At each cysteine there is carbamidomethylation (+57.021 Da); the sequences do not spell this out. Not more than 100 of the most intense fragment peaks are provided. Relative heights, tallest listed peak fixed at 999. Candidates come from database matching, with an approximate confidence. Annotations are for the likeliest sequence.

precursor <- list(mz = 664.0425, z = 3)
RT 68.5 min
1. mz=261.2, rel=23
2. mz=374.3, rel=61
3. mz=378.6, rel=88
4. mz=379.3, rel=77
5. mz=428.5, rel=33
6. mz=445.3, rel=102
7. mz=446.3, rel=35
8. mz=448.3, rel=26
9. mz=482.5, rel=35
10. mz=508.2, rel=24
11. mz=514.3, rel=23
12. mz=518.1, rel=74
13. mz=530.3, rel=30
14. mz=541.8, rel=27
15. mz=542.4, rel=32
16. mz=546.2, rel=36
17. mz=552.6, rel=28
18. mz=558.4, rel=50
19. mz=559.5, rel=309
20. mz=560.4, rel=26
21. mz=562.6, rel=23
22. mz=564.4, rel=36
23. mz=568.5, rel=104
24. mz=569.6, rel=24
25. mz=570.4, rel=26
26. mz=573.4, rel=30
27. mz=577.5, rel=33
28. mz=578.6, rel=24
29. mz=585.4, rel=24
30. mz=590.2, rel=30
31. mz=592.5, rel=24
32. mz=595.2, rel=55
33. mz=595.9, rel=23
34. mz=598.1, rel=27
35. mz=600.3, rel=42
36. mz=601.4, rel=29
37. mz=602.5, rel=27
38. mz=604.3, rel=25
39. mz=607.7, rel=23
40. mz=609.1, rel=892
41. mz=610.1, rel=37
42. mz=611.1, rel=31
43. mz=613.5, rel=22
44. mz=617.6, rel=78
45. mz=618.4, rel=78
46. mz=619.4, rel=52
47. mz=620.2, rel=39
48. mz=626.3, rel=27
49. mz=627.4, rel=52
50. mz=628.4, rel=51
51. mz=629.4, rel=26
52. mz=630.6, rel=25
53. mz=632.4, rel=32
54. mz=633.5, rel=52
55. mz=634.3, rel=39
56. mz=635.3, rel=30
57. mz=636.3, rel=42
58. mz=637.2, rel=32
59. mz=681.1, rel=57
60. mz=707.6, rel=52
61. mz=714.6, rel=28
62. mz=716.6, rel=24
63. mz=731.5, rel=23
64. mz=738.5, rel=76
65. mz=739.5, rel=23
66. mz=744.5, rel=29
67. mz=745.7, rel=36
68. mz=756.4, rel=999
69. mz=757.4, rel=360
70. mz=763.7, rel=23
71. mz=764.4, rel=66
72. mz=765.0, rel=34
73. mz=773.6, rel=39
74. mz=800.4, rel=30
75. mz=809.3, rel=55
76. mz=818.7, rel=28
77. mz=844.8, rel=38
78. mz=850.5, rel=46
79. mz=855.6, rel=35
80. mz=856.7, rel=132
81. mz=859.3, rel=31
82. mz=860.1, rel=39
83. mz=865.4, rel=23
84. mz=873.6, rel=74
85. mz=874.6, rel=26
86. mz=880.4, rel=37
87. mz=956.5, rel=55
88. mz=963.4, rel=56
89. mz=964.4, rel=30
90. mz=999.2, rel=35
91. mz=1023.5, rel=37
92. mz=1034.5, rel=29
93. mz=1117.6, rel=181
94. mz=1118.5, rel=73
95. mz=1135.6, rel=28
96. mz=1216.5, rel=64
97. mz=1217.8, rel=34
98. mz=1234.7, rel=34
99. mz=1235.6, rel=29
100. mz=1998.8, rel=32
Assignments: y4+ 374.3 | y5+ 445.3 | y6+ 558.4 | y8+ 756.4 | y8++ 378.6 | y9+ 855.6 | y10+ 956.5 | y11++ 514.3 | y14++ 716.6 | b2+ 261.2 | b7+ 850.5 | b9+ 1034.5 | b10+ 1135.6 | b10++ 568.5 | b11+ 1234.7 | y8-H2O+ 738.5 | y17-H2O++ 856.7 | b10-H2O+ 1117.6 | b11-H2O++ 609.1 | b5+ or b10-H2O++ 559.5 | y8+ isotope 757.4 | b10-H2O+ isotope 1118.5 | b11+ isotope 1235.6
Peptide: LFANIYQIATVPTIAAAGR (confident)
Modifications: none; Precursor error: +0.5 ppm; Backbone bonds with an ion: 10 of 18; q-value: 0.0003; Species: Trypanosoma cruzi

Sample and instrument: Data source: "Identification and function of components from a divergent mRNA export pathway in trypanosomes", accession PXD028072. Biological source: Trypanosoma cruzi Dm28c. The study looks for protein interactors of the mRNA export factors TcSub2 and TceIF4AIII in Trypanosoma cruzi, to find new parts of the trypanosome mRNA maturation and export machinery. Each bait purification is paired with a wild-type control purification. Sample conditions: strain: Dm28c; treatment: pull-down bait TcSub2. The protease used was trypsin. Acquired on LTQ Orbitrap XL ETD. Fragment tolerance: 0.5 m/z.